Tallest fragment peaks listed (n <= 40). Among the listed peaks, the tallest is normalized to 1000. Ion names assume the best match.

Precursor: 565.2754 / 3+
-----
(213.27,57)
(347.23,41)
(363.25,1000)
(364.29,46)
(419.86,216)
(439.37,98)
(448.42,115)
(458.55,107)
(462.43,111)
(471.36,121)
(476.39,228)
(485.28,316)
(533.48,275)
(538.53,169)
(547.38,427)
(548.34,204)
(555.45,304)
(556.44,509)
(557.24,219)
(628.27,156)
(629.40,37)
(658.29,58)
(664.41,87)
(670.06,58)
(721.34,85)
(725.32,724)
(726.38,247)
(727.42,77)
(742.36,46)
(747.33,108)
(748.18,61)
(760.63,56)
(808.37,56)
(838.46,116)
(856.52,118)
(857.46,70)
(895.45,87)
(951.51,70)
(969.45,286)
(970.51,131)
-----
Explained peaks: y5 (628.27), y6 +P (725.32), y6^2+ (363.25), y7 +L (838.46), y13^2+ (747.33), b6 (658.29), b8 +PT (856.52), b9 +L (969.45), b9^2+ (485.28), b14^2+ (760.63), b9-18 (951.51), b9-18^2+ (476.39), y7^2+ or b8-18^2+ (419.86), y5 isotope (629.40), y6 isotope (726.38), b8 isotope (857.46), b9 isotope (970.51)
Candidates, best first:
* (+26)-SSEEKAPTLPSDNHR (85%)
Theoretical neutral mass: 1692.8067 Da
Backbone bonds with an ion: 6 of 14
Protein: Ataxin-1 (ATXN1, P54253)
Protein's organism: Homo sapiens
Neutral mass: 1692.804 Da
Order taken from the database: S1-S2, E3-A6, P7-T8, S11-H14

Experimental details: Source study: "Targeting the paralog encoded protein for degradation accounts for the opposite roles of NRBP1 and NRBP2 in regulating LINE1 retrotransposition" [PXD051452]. The sample comes from Homo sapiens. Sample details: strain: MCF-7; material: cells; extract: immunoprecipitate, in-gel trypsin digest. Digestion was done with trypsin. The fragment scans are low resolution (about ±0.5 m/z).